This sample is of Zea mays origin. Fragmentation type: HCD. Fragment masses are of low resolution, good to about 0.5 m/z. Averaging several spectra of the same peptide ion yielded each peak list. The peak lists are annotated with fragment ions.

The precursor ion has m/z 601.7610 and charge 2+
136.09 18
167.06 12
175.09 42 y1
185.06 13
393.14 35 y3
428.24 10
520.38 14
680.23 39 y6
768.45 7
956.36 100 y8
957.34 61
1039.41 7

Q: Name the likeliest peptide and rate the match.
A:
* VM[Oxidation]FEDGDFAR, near certain

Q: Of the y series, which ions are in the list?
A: y1, y3, y6 and y8.

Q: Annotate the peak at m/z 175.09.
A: The annotation at m/z 175.09 is y1, which stands for the last residue (R), charge 1+.